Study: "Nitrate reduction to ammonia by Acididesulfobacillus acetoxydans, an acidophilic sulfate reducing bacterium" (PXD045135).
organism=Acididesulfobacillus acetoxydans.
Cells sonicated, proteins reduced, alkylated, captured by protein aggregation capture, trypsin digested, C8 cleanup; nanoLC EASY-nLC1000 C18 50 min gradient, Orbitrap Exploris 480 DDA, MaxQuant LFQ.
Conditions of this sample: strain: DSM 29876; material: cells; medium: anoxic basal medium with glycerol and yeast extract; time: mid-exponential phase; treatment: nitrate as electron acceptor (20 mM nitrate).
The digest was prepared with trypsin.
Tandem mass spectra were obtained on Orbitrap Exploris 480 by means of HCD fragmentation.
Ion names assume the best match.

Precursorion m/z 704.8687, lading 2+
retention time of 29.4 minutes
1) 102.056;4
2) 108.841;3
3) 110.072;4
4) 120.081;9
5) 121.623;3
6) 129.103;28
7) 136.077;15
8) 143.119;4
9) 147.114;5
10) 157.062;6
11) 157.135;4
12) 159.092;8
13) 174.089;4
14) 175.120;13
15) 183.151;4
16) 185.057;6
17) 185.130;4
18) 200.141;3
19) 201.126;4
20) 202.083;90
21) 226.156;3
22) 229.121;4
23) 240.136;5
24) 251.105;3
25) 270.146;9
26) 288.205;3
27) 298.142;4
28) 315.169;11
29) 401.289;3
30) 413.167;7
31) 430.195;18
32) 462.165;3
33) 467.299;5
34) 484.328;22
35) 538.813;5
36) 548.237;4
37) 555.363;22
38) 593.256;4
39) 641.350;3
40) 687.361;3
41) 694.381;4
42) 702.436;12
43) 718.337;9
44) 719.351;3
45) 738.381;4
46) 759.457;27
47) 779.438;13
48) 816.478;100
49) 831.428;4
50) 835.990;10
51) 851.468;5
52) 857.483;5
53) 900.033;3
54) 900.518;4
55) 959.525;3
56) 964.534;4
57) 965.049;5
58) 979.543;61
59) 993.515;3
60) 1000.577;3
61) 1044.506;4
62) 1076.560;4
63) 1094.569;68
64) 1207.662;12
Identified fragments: 175.120: y1; 288.205: y2; 484.328: y4; 555.363: y5; 702.436: y6; 759.457: y7; 816.478: y8; 979.543: y9; 1094.569: y10; 1207.662: y11; 202.083: b2; 315.169: b3; 430.195: b4; 593.256: b5; 467.299: y4-17; 1076.560: y10-18; 185.057: b2-17; 298.142: b3-17; 413.167: b4-17; 174.089: a2; 201.126: int ID-28; 229.121: int ID; 120.081: imm. F; 136.077: imm. Y
Match: SNIDYGGFAPVLR
P(correct): 0.99
Alternative assignments: -
Mods: none | Formula: C64H97N17O19 | Error: +5.8 ppm | Matched intensity: 72% | Bond coverage: 10 of 12 | From protein: Aminotransferase (DEACI_0361, A0A8S0XCI3) | Residues: 264-276 | Organism: Acididesulfobacillus acetoxydans | Observed mass: 1407.723 Da | Residues whose order the peaks leave open: S1-N2, P10-V11